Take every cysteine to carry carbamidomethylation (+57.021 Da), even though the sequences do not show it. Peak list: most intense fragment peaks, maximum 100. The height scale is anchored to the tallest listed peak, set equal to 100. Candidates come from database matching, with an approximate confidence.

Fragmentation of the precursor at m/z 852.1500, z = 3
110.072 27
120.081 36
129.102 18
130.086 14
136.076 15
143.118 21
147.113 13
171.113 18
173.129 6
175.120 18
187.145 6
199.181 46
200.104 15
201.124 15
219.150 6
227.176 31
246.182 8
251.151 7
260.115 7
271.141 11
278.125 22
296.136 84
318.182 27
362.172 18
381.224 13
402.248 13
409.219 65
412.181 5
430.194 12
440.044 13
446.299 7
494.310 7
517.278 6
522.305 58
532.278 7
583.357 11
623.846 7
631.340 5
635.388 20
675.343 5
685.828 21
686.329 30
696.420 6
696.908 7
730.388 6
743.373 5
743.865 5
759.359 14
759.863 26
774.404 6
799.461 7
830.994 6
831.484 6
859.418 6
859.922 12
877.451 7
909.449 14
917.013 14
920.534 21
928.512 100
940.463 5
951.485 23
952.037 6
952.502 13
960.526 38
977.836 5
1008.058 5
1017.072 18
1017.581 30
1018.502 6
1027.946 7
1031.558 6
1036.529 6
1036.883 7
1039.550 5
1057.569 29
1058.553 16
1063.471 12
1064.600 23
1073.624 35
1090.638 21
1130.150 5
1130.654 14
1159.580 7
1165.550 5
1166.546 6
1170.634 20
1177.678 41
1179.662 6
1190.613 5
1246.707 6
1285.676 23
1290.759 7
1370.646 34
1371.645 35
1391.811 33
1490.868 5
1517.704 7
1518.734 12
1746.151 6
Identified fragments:
110.07  imm(H)
129.10  y1-18
130.09  y1-17
147.11  y1
246.18  y2
278.13  b3-18
296.14  b3
381.22  b8-18(2+)
409.22  b4
446.30  y4
494.31  a5
522.31  b5
583.36  y5
623.85  b13-18(2+)
635.39  b6
799.46  y23(3+)
830.99  y16(2+)
917.01  y18(2+)
920.53  y8
951.49  b10
960.53  y19(2+)
1008.06  y20-18(2+)
1017.07  y20(2+)
1017.58  y20(2+) M+1
1064.60  y21-18(2+)
1073.62  y21(2+)
1090.64  y10
1130.15  y22(2+)
1130.65  y22(2+) M+1
1177.68  y11
1290.76  y12
1391.81  y13
1490.87  y14
Likeliest peptide: ASHILISGDGLVTLSGLSHLHSLVK, probability 99%
PTMs: none; Formula: C114H192N32O34; Calculated monoisotopic mass: 2553.4279 Da; Precursor error: +0.1 ppm; Share of listed intensity explained: 43%; From protein: STE20-related kinase adapter protein beta (STRADB, Q9C0K7); Position in protein: 187-211

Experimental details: Species sampled: Homo sapiens. Proteins were digested with trypsin. Method used for fragmentation: HCD.